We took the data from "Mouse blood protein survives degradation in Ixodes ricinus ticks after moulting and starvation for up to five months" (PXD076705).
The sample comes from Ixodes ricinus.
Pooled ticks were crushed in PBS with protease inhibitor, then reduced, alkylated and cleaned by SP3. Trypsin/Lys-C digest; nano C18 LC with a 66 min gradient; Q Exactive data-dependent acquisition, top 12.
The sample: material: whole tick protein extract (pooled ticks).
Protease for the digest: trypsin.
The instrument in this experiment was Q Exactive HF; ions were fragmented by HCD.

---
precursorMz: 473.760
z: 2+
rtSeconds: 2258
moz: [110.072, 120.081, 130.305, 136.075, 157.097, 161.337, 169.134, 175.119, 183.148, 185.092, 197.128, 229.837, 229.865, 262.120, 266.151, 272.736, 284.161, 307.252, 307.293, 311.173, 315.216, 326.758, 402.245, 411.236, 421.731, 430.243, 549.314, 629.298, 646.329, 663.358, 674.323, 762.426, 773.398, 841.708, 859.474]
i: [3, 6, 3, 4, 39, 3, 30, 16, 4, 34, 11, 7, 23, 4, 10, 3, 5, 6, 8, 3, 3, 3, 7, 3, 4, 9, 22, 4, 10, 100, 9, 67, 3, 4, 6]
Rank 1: SPVNFNLR, 0.99
Calculated mass: 945.5032 Da | Intensity explained: 80% | Bonds covered: 6 of 7 | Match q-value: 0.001 | Neutral mass: 945.505 Da | Residues whose order the peaks leave open: N6-L7
Marked peaks:
- 120.081: Imm-F
- 157.097: a2
- 169.134: int. PV-CO
- 175.119: y1
- 185.092: b2
- 197.128: int. PV
- 262.120: int. NF
- 266.151: b3-H2O
- 284.161: b3
- 311.173: int. PVN
- 402.245: y3
- 421.731: y7-NH3++
- 430.243: y7++
- 549.314: y4
- 646.329: y5-NH3
- 663.358: y5
- 762.426: y6
- 859.474: y7